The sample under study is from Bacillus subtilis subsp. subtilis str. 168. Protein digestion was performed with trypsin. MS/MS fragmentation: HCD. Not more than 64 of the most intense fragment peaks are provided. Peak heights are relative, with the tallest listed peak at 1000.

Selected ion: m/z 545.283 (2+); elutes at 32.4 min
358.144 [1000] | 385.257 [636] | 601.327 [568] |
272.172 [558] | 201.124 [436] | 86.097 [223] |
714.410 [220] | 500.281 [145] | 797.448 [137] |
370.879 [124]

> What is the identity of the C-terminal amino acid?
It is arginine (R).

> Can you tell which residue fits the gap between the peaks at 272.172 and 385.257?
The residue mass of leucine or isoleucine (L/I) is 113.084, which matches the gap of 113.085.

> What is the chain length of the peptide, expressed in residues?
9 residues in total.

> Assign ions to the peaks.
- 272.17: y(2) +PR
- 385.26: y(3) +I
- 500.28: y(4) +D
- 601.33: y(5) +T
- 714.41: y(6) +L
- 797.45: y(7)-CH4SO
- 358.14: b(3)-H2O
- 201.12: a(2)
- 86.10: immonium L/I

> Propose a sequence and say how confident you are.
1) EVM(ox)LTDIPR | 99%

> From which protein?
Cyclic di-AMP receptor B (darB, O31698), residues 88 to 96.

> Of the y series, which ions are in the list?
y2, y3, y4, y5 and y6.

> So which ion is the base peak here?
For m/z 358.144, the assignment is b(3)-H2O: the first 3 residues (EVM), charge 1+ after loss of water.

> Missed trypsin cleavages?
None.